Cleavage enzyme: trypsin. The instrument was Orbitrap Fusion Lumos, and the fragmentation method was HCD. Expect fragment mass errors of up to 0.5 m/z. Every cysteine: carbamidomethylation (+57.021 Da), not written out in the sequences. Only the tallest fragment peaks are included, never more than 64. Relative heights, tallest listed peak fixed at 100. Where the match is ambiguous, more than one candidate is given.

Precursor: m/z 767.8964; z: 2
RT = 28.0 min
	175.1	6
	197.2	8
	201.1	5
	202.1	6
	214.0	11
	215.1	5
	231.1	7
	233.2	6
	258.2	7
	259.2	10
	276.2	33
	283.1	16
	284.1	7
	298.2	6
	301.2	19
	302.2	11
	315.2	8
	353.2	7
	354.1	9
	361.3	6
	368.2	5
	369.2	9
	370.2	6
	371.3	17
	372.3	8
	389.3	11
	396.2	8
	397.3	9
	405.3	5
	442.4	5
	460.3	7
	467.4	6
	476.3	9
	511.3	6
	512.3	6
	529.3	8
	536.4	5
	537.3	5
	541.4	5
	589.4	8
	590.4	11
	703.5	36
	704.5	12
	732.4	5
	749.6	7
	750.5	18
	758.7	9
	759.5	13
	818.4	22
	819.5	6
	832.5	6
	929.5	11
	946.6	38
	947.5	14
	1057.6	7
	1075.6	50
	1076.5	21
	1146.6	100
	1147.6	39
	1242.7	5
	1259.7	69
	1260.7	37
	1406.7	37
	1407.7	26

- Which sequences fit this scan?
    KFIAEQDLNAETR: 0.99

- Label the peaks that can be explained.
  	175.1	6 y1
	197.2	8 unassigned
	201.1	5 unassigned
	202.1	6 unassigned
	214.0	11 unassigned
	215.1	5 unassigned
	231.1	7 unassigned
	233.2	6 unassigned
	258.2	7 unassigned
	259.2	10 b2-NH3 or y2-NH3
	276.2	33 y2 or b2
	283.1	16 unassigned
	284.1	7 unassigned
	298.2	6 unassigned
	301.2	19 unassigned
	302.2	11 unassigned
	315.2	8 unassigned
	353.2	7 unassigned
	354.1	9 unassigned
	361.3	6 a3
	368.2	5 unassigned
	369.2	9 unassigned
	370.2	6 unassigned
	371.3	17 b3-H2O
	372.3	8 unassigned
	389.3	11 b3
	396.2	8 unassigned
	397.3	9 unassigned
	405.3	5 y3
	442.4	5 b4-H2O
	460.3	7 b4
	467.4	6 unassigned
	476.3	9 y4
	511.3	6 unassigned
	512.3	6 unassigned
	529.3	8 y9-H2O(2+)
	536.4	5 unassigned
	537.3	5 unassigned
	541.4	5 unassigned
	589.4	8 b5
	590.4	11 y5
	703.5	36 y6
	704.5	12 y6+i
	732.4	5 unassigned
	749.6	7 unassigned
	750.5	18 unassigned
	758.7	9 unassigned
	759.5	13 unassigned
	818.4	22 y7
	819.5	6 y7+i
	832.5	6 b7
	929.5	11 y8-NH3
	946.6	38 y8
	947.5	14 y8+i
	1057.6	7 y9-H2O
	1075.6	50 y9
	1076.5	21 y9+i
	1146.6	100 y10
	1147.6	39 y10+i
	1242.7	5 unassigned
	1259.7	69 y11
	1260.7	37 y11+i
	1406.7	37 y12
	1407.7	26 y12+i

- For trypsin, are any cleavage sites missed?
  1, after K1.

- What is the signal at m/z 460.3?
  m/z 460.3, ion b4, the first 4 residues (KFIA), charge 1+.

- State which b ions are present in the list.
  b3, b4, b5 and b7.